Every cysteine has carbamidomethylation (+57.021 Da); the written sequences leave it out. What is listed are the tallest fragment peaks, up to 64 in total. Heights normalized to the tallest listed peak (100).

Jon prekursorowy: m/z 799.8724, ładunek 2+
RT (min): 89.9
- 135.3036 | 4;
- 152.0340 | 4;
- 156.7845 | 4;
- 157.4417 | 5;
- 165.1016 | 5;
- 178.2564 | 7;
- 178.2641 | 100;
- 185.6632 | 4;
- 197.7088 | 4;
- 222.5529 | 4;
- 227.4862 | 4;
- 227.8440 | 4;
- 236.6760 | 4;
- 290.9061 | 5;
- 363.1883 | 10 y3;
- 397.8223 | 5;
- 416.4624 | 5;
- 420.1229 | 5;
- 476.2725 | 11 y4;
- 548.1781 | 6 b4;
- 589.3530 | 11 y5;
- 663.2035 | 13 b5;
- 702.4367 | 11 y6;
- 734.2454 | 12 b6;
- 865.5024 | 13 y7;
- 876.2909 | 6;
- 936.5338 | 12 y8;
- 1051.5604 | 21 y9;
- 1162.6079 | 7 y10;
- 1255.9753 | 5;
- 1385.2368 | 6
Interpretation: CEFQ[-17.0265]DAYILLSEK, 65% / something else, 35%
Measured neutral mass: 1597.730 Da

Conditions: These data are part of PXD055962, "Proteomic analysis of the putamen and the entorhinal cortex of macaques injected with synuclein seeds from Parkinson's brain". Putamen and entorhinal cortex patches lysed in RIPA; 5 µg protein short SDS-PAGE, in-gel trypsin digestion, peptide extraction; label-free LC-MS/MS on Orbitrap Fusion Lumos. Conditions of this sample: organism: Papio (baboon). Proteins were subjected to digestion with trypsin. Precursors were fragmented using HCD; instrument: Orbitrap Fusion Lumos.